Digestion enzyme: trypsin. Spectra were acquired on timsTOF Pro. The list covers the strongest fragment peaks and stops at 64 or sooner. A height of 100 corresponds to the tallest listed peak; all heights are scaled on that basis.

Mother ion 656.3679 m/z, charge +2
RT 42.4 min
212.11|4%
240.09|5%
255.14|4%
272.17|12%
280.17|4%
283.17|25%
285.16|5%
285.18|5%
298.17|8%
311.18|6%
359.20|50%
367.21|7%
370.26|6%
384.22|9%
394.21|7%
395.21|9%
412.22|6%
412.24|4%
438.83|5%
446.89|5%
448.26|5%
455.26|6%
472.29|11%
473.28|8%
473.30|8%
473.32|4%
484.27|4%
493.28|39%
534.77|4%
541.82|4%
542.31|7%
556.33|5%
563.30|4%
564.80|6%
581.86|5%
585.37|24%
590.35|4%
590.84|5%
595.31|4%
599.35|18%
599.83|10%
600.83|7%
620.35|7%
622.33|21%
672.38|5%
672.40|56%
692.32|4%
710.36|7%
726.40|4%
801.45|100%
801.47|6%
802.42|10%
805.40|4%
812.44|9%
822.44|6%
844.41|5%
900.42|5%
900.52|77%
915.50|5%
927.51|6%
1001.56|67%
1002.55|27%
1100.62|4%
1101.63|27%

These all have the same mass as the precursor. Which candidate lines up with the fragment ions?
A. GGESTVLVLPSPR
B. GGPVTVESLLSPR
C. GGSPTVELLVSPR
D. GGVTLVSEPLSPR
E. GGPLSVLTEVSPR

B, i.e. GGPVTVESLLSPR.

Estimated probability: 99%
Fragment annotation:
- 212.11: b3
- 255.14: y2-NH3
- 272.17: y2
- 280.17: internal-PVT-H2O
- 298.17: internal-PVT
- 311.18: b4
- 359.20: y3
- 394.21: b5-H2O
- 412.22: b5
- 455.26: y4-NH3
- 472.29: y4
- 493.28: b6-H2O
- 541.82: y10-H2O++
- 585.37: y5
- 590.35: y11-H2O++
- 590.84: y11-NH3++
- 599.35: y11++
- 622.33: b7-H2O
- 672.40: y6
- 801.45: y7
- 822.44: b9-H2O
- 900.52: y8
- 1001.56: y9
- 1100.62: y10